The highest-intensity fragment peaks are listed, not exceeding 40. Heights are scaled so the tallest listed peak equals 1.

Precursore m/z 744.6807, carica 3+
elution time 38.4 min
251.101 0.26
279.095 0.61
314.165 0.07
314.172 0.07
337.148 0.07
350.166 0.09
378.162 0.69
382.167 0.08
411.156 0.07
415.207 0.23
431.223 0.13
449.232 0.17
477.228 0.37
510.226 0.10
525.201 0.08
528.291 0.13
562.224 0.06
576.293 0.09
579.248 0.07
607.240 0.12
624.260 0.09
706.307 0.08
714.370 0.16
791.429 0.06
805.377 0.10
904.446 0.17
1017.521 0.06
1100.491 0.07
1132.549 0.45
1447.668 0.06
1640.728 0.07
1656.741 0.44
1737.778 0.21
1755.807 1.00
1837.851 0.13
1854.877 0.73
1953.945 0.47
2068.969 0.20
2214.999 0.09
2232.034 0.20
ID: YDVVVNAN(-17.03)QNPGTYWIHMK
Assignment confidence: less likely
Also possible: YDVVVN(-17.03)ANQNPGTYWIHMK [less likely]; YDVVVNANQN(-17.03)PGTYWIHMK [less likely]; YDVVVNANQ(-17.03)NPGTYWIHMK [less likely]
Precursor neutral mass: 2231.020 Da
Ion assignments (top candidate):
* 251.101 = a2
* 279.095 = b2
* 350.166 = a3
* 378.162 = b3
* 382.167 = internal VNAN(-17.03)
* 411.156 = internal NAN(-17.03)Q
* 415.207 = y3
* 449.232 = a4
* 477.228 = b4
* 528.291 = y4
* 576.293 = b5
* 714.370 = y5
* 1100.491 = b10
* 1132.549 = y9
* 1656.741 = y14
* 1755.807 = y15
* 1837.851 = y16-NH3
* 1854.877 = y16
* 1953.945 = y17
* 2068.969 = y18
* 2232.034 = precursor

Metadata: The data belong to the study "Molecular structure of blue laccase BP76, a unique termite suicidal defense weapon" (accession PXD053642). Material from Neocapritermes taracua was analysed. Recorded for this sample: material: purified blue laccase BP76 protein; extract: LysC and trypsin digest. Enzymatic digestion was performed using trypsin. Acquisition instrument: timsTOF SCP.